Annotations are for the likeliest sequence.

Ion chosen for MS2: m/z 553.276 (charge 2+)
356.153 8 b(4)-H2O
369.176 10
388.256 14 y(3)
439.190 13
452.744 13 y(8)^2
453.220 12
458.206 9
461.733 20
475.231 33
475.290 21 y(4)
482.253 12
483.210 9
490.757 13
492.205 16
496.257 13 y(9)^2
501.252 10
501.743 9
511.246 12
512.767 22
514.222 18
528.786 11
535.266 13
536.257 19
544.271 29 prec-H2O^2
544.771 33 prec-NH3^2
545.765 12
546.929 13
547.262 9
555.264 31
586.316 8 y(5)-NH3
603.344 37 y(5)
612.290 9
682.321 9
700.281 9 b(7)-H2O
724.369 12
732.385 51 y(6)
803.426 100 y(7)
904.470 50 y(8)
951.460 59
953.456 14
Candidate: NSTAEQSIQK
Match probability: 0.99
Close rivals: none
Mods: none
Intensity explained: 48%
Bond coverage: 7 of 9
Neutral mass: 1104.537 Da

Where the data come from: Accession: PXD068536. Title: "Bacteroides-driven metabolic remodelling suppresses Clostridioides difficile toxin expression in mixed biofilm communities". Source species: Phocaeicola dorei CL02T00C15. Sample conditions: strain: CL02T00C15; medium: SAB+ broth. The peptides come from proteins digested with trypsin. Instrument: timsTOF Pro.